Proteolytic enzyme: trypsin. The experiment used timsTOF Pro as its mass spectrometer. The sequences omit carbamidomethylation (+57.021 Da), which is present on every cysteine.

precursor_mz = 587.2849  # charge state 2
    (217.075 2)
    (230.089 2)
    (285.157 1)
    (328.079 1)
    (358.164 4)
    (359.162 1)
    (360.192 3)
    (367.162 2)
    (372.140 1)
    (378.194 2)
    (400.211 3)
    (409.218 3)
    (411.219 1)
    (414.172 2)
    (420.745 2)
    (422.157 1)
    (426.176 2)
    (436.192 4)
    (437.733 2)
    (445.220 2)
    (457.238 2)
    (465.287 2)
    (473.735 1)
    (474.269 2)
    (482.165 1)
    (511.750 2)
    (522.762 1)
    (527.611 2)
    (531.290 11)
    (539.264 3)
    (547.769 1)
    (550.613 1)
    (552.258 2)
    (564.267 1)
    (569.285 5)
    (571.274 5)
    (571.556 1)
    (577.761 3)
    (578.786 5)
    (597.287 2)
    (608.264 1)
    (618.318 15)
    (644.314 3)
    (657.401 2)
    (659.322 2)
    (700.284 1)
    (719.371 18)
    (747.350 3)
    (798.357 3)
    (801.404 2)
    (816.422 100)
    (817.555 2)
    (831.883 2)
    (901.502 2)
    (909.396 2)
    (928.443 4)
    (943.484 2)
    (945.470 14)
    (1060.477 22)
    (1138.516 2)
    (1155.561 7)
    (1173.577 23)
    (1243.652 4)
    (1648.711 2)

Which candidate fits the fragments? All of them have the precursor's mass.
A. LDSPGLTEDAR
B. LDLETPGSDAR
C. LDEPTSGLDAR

(C)

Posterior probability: 90%
Assignments:
b3: 358.164
y7^2: 360.192
y4-NH3: 457.238
y4: 474.269
y5: 531.290
internal PTSGLD: 571.274
precursor-NH3^2: 578.786
y6: 618.318
y7: 719.371
y8: 816.422
b9: 928.443
y9: 945.470
y10: 1060.477
precursor: 1173.577